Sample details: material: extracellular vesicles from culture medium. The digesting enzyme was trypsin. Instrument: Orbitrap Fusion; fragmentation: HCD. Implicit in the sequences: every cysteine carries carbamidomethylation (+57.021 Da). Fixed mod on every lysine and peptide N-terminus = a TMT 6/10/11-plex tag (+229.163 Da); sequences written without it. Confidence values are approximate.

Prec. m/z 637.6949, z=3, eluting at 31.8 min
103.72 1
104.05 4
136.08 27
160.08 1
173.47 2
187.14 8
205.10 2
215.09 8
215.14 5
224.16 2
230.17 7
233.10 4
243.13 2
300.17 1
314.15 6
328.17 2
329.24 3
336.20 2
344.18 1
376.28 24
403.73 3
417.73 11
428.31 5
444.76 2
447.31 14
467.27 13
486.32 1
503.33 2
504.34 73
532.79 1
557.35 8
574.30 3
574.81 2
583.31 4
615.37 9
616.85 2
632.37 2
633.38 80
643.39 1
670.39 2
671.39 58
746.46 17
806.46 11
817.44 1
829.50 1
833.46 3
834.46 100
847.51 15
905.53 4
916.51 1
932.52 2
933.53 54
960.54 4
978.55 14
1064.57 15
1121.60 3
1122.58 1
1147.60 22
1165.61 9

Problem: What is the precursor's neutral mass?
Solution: (m/z − 1.00728) × 3 = 1910.063 Da.

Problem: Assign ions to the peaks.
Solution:
376.28 y_1
447.31 y_2
224.16 y_2(2+)
504.34 y_3
633.38 y_4
746.46 y_5
847.51 y_6
978.55 y_7
329.24 b_1
428.31 b_2
557.35 b_3
671.39 b_4
834.46 b_5
933.53 b_6
1064.57 b_7
1165.61 b_8
486.32 y_3-H2O
615.37 y_4-H2O
829.50 y_6-H2O
960.54 y_7-H2O
916.51 b_6-NH3
1147.60 b_8-H2O
643.39 a_4
806.46 a_5
905.53 a_6
187.14 int(TI-CO)
205.10 int(MT-CO)
215.09 int(MT-H2O)
215.14 int(TI)
233.10 int(MT)
243.13 int(IE)
344.18 int(TIE)
104.05 M immonium
136.08 Y immonium
230.17 tag ion

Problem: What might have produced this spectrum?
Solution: VVENYVMTIEGAK (0.99)

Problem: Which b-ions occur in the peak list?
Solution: b1, b2, b3, b4, b5, b6, b7 and b8.